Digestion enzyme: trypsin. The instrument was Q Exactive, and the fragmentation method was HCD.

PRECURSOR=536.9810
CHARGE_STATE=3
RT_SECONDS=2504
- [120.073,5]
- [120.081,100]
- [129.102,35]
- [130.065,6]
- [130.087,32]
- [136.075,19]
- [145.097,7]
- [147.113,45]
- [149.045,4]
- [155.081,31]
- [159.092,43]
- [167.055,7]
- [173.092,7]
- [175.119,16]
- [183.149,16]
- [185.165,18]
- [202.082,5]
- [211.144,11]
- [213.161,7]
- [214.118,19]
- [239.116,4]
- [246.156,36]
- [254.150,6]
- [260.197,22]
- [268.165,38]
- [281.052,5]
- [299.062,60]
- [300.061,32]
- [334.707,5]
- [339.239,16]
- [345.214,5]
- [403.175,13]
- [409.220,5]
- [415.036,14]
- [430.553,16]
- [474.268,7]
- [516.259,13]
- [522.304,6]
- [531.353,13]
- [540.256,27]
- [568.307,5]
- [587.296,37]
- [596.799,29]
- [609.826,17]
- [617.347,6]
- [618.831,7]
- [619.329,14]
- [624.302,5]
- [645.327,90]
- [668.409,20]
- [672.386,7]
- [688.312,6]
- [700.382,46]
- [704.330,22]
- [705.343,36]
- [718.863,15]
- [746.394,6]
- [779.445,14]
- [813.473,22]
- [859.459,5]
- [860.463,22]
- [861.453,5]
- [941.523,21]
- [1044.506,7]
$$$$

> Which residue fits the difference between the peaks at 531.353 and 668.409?
The interval measures 137.056 and matches histidine (H), residue mass 137.059.

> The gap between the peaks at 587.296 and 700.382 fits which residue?
Delta = 113.086; match: leucine or isoleucine (L/I) (residue mass 113.084).

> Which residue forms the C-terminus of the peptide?
K, that is, lysine.

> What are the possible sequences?
RMDIALLQHGTLLK, probability 99%

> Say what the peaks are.
129.102 y1-H2O, 130.087 y1-NH3, 147.113 y1, 260.197 y2, 334.707 y6^2+, 403.175 b3, 409.220 int. HGTL, 516.259 b4, 531.353 y5, 568.307 b10^2+, 587.296 b5, 609.826 b11-H2O^2+, 618.831 b11^2+, 668.409 y6, 672.386 a6, 700.382 b6, 779.445 y7-NH3, 813.473 b7, 941.523 b8

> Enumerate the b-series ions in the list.
b3, b4, b5, b6, b7, b8, b10 and b11.

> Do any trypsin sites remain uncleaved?
1, located after R1.

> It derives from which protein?
Nucleolar protein 6 (NOP6, Q07623), residues 131 to 144.